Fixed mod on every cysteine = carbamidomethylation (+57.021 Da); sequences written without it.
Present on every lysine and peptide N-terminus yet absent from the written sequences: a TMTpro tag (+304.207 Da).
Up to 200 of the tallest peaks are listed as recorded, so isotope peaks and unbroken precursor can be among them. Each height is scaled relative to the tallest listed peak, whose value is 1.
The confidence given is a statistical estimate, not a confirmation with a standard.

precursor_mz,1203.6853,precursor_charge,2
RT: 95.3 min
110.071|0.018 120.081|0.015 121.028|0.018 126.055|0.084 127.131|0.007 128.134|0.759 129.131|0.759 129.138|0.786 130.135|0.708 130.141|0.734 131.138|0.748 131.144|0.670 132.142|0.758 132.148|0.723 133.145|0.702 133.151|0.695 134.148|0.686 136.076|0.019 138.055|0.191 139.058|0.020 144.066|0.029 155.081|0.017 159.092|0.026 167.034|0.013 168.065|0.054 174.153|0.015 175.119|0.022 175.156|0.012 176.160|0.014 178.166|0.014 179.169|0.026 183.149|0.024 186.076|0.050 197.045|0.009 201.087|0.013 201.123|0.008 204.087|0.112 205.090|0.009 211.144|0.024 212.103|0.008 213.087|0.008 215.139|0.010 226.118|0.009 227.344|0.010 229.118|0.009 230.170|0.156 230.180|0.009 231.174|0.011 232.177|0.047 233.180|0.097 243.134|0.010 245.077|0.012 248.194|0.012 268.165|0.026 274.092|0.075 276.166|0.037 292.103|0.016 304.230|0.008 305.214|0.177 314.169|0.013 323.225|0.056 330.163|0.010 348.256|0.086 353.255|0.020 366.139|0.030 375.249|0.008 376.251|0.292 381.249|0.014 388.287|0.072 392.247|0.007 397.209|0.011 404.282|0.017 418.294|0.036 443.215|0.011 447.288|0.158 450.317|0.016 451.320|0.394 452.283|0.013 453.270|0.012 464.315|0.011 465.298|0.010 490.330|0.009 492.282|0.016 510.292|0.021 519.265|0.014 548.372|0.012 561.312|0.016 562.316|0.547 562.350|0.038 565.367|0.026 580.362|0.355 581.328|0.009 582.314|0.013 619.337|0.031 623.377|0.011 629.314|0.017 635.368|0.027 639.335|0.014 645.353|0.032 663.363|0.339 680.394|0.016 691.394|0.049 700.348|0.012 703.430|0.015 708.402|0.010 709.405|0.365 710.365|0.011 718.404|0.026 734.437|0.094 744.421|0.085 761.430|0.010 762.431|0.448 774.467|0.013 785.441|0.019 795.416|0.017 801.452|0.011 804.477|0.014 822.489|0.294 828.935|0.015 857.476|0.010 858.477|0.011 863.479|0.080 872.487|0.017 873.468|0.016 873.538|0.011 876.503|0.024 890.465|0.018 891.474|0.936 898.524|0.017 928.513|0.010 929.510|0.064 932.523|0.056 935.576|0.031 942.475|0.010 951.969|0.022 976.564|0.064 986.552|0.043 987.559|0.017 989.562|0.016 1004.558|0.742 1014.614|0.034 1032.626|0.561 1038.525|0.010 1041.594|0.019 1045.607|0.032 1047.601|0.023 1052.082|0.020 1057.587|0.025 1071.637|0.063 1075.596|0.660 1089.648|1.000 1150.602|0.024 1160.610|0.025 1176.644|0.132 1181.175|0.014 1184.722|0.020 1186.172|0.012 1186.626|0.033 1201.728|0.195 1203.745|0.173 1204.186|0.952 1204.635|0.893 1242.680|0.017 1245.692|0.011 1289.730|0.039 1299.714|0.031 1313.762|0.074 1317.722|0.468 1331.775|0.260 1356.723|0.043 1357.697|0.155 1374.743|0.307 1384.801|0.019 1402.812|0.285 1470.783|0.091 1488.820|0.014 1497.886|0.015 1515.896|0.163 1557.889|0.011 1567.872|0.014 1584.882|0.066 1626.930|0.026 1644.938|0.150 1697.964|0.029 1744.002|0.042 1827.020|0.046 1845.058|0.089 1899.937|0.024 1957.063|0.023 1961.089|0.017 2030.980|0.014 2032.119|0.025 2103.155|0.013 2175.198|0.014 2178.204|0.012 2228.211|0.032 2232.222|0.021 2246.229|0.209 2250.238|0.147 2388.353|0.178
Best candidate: AADTVELAELGPLLEEK
Confidence in the match: firm
Alternatives: none in contention
Formula: C95[13C]14H182N20[15N]4O35
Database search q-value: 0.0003
Fragment assignments: 127.131 -> reporter ion; 128.134 -> reporter ion; 129.131 -> reporter ion; 129.138 -> reporter ion; 130.135 -> reporter ion; 130.141 -> reporter ion; 131.138 -> reporter ion; 131.144 -> reporter ion; 132.142 -> reporter ion; 132.148 -> reporter ion; 133.145 -> reporter ion; 133.151 -> reporter ion; 134.148 -> reporter ion; 155.081 -> internal GP; 183.149 -> internal PL-CO; 201.087 -> internal AE; 201.123 -> internal TV; 211.144 -> internal PL; 215.139 -> internal EL-CO; 229.118 -> internal VE; 243.134 -> internal EL; 268.165 -> internal LGP; 305.214 -> tag ion; 314.169 -> internal ELA; 348.256 -> a1; 376.251 -> b1; 381.249 -> internal LGPL; 397.209 -> internal ELGP; 443.215 -> internal ELAE; 447.288 -> b2; 451.320 -> y1; 453.270 -> internal PLLE; 562.316 -> b3; 562.350 -> y2-H2O; 580.362 -> y2; 582.314 -> internal PLLEE; 635.368 -> a4; 645.353 -> b4-H2O; 663.363 -> b4; 691.394 -> y3-H2O; 709.405 -> y3; 734.437 -> a5; 744.421 -> b5-H2O; 762.431 -> b5; 804.477 -> y4-H2O; 822.489 -> y4; 863.479 -> a6; 873.468 -> b6-H2O; 891.474 -> b6; 935.576 -> y5; 976.564 -> a7; 986.552 -> b7-H2O; 987.559 -> b7-H2O isotope; 1004.558 -> b7; 1014.614 -> y6-H2O; 1032.626 -> y6; 1047.601 -> a8; 1057.587 -> b8-H2O; 1071.637 -> y7-H2O; 1075.596 -> b8; 1089.648 -> y7; 1184.722 -> y8-H2O; 1186.626 -> b9-H2O; 1289.730 -> a10; 1299.714 -> b10-H2O; 1313.762 -> y9-H2O; 1317.722 -> b10; 1331.775 -> y9; 1356.723 -> b11-H2O; 1374.743 -> b11; 1384.801 -> y10-H2O; 1402.812 -> y10; 1497.886 -> y11-H2O; 1515.896 -> y11; 1584.882 -> b13; 1626.930 -> y12-H2O; 1644.938 -> y12; 1697.964 -> b14; 1744.002 -> y13; 1827.020 -> b15; 1845.058 -> y14

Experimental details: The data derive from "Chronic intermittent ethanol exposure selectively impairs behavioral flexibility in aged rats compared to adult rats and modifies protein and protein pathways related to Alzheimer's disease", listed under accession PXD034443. Sample from Rattus norvegicus. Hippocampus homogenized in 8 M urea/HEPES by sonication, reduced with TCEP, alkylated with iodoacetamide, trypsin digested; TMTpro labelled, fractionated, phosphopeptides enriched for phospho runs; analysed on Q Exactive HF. Proteolysis: trypsin. What were the spectra measured on? Q Exactive HF.